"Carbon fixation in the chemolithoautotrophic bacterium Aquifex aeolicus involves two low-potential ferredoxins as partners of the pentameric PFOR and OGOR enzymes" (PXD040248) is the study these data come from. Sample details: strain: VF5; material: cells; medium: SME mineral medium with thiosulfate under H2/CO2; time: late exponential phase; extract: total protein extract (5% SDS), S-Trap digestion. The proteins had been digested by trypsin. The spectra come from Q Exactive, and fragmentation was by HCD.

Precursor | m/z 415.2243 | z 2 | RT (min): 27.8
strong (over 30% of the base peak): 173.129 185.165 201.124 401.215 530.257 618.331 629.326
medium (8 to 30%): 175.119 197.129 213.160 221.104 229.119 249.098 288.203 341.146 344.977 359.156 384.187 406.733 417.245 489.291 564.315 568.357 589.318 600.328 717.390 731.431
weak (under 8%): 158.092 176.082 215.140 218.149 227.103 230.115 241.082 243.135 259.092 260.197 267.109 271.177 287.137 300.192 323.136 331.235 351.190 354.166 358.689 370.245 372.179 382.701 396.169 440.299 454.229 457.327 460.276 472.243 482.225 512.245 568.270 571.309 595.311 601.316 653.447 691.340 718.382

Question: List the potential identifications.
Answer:
* SLVEPER - 0.98

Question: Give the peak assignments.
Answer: y(1) 175.12, y(3) 401.22, y(4) 530.26, y(5) 629.33, b(2) 201.12, b(3) 300.19, y(1)-NH3 158.09, y(2)-NH3 287.14, y(3)-NH3 384.19, y(4)-H2O 512.25, a(2) 173.13, int LV-CO 185.17, int LV 213.16, int EP 227.10, int VE 229.12

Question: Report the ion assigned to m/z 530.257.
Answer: It is y(4) at m/z 530.257: the last 4 residues (EPER), charge 1+.

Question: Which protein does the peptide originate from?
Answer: Heterodisulfide reductase subunit C (hdrC, O66717), residues 7 to 13.

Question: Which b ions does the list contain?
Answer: b2 and b3.

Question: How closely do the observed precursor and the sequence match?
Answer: With a calculated m/z of 415.2243, the error comes to -0.1 ppm.